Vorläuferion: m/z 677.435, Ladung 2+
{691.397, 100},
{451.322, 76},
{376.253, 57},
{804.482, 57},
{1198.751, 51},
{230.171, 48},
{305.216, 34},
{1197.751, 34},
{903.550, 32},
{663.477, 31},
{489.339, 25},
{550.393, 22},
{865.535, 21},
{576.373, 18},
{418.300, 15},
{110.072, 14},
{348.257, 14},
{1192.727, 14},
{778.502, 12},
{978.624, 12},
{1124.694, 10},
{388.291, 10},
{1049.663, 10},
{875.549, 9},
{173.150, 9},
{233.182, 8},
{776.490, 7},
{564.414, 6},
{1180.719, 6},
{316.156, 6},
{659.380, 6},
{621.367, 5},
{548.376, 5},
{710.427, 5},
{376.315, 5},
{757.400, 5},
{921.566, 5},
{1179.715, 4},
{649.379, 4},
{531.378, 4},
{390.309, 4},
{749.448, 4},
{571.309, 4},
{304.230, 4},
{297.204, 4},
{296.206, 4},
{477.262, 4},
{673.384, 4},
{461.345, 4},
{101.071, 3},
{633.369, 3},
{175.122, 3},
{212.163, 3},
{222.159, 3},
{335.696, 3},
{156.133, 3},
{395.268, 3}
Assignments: [(451.32, "y1"), (550.39, "y2"), (663.48, "y3"), (778.50, "y4"), (865.54, "y5"), (978.62, "y6"), (376.25, "b1"), (489.34, "b2"), (576.37, "b3"), (691.40, "b4"), (804.48, "b5"), (903.55, "b6"), (673.38, "b4-H2O"), (348.26, "a1"), (461.35, "a2"), (548.38, "a3"), (776.49, "a5"), (305.22, "whole tag")]
Suggested sequence: [+304.2071]-ALSDLVK[+304.2071] (firm)
Mods: a TMTpro tag on the N-terminus and a TMTpro tag on K7
Monoisotopic mass: 1352.8524 Da
Matched intensity: 61%
Cleavages seen: 6 of 6
Taxon: Mus musculus

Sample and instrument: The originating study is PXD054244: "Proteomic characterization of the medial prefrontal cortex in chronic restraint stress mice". The sample under study is from Mus musculus. Conditions of this sample: material: medial prefrontal cortex. Protein cleavage by trypsin. Measurements were performed with Orbitrap Fusion Lumos as the instrument.